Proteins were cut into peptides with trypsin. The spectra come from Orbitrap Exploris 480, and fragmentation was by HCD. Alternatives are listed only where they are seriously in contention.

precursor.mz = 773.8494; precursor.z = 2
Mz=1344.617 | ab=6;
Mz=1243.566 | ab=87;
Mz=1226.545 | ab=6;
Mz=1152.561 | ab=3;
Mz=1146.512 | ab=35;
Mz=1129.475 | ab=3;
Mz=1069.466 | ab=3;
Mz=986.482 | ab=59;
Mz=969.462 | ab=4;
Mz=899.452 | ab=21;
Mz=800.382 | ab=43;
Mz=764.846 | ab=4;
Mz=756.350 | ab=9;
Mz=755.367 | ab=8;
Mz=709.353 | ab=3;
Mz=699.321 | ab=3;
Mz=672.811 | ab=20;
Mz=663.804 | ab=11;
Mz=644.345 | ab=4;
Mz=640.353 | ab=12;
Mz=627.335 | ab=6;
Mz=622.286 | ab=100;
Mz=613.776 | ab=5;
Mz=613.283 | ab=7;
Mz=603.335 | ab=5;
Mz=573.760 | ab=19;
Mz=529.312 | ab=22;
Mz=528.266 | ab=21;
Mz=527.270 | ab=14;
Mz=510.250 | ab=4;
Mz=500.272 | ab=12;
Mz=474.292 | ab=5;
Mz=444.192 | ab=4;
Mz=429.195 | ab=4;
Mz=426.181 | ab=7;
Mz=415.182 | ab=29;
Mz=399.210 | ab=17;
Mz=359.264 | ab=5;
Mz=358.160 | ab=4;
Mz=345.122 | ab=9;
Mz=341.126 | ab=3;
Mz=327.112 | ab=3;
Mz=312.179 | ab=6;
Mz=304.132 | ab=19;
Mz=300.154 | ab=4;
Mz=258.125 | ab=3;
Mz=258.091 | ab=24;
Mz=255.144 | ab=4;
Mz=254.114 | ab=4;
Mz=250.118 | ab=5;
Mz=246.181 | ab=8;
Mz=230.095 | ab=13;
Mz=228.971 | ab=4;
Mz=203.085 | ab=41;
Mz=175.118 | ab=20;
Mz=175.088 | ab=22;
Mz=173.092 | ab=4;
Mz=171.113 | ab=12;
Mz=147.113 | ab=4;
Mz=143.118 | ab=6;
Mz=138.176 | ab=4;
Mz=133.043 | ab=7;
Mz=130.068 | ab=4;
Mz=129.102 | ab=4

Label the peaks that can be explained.
175.118 -> y1 +R, 312.179 -> y2 +H, 399.210 -> y3 +S, 527.270 -> y4 +Q, 640.353 -> y5 +L, 800.382 -> y6 +C[+57.0215], 899.452 -> y7 +V, 986.482 -> y8 +S, 1146.512 -> y9 +C[+57.0215], 573.760 -> y9^2, 1243.566 -> y10 +P, 622.286 -> y10^2, 1344.617 -> y11 +T, 672.811 -> y11^2, 203.085 -> b2 +MA, 304.132 -> b3 +T, 969.462 -> y8-17, 1226.545 -> y10-17, 613.283 -> y10-18^2, 613.776 -> y10-17^2, 663.804 -> y11-18^2, 699.321 -> y12-18^2, 175.088 -> a2, 764.846 -> precursor-18^2, 173.092 -> AT internal, 230.095 -> PC[+57.0215]-28 internal, 258.091 -> PC[+57.0215] internal, 327.112 -> PC[+57.0215]S-18 internal, 345.122 -> PC[+57.0215]S internal, 444.192 -> PC[+57.0215]SV internal, 133.043 -> C(cam) immonium

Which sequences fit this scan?
MATPC[+57.0215]SVC[+57.0215]LQSHR
Confidence: firm

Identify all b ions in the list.
b2 and b3.

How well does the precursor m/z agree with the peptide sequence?
Calculated m/z: 773.8498; error: -0.5 ppm.